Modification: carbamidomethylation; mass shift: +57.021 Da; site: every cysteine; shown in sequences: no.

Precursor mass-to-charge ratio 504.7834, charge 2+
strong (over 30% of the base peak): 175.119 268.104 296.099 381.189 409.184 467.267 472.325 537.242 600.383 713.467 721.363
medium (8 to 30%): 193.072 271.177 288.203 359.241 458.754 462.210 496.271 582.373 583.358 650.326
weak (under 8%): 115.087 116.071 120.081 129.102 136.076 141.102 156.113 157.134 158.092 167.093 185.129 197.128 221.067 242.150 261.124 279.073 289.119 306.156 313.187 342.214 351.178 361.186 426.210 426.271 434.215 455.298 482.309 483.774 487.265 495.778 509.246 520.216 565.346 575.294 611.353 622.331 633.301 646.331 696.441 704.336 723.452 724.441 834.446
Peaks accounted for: {"158.092": "y1-NH3", "175.119": "y1", "197.128": "b2-H3PO4", "271.177": "y2-NH3", "288.203": "y2", "342.214": "y3-NH3", "359.241": "y3", "361.186": "b6(2+)", "495.778": "precursor-H2O(2+)", "496.271": "precursor-NH3(2+)", "537.242": "T[Phospho]LKN internal", "622.331": "a5", "633.301": "b5-NH3", "650.326": "b5", "704.336": "b6-NH3", "721.363": "b6", "834.446": "b7"}
Plausible peptides:
1) IT[Phospho]LKNAIR [0.99]
Precursor mass error: -0.6 ppm
Share of listed intensity explained: 28%
Observed mass: 1007.552 Da

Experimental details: In terms of species, the sample is from Plasmodium berghei anka. Sample conditions: strain: ANKA; extract: anti-HA co-immunoprecipitation.